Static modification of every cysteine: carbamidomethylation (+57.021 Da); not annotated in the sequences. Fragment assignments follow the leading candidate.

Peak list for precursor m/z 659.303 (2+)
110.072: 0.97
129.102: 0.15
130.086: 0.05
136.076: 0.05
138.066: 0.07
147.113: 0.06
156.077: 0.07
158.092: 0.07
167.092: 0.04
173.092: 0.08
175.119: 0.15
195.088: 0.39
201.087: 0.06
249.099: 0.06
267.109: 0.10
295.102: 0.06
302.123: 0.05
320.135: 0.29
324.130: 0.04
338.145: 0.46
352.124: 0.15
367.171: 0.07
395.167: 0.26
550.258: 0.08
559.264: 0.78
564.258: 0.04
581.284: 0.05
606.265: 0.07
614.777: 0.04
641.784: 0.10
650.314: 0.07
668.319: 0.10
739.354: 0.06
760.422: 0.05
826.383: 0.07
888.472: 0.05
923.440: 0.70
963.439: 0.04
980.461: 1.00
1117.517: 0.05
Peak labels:
H immonium 110.072
y1-NH3 158.092
internal-HG-CO 167.092
a2 173.092
y1 175.119
internal-HG 195.088
b2 201.087
internal-EH-H2O 249.099
internal-EH 267.109
b3-H2O 320.135
internal-EHG 324.130
b3 338.145
a4 367.171
b4 395.167
y11-H2O++ 550.258
y11++ 559.264
y5-NH3 564.258
y5 581.284
y12-H2O++ 614.777
y6 668.319
y7 739.354
y8 826.383
y9 923.440
y10-NH3 963.439
y10 980.461
y11 1117.517
Proposed peptides:
  AEHGPSASGMAFR (confidence 99%)
Calculated mass: 1316.5932 Da
Matched intensity: 85%
Bonds covered: 8 of 12
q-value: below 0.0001
From protein: 4-hydroxyphenylpyruvate dioxygenase (hppD, Q1D8M0)
Residues: 72-84
Species: Myxococcus xanthus

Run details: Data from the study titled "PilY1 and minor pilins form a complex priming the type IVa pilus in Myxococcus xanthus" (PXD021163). Sample species: Myxococcus xanthus DK 1622. Experimental condition: strain: DK1622 derivative. Proteolysis was carried out with trypsin. Acquired on Q Exactive.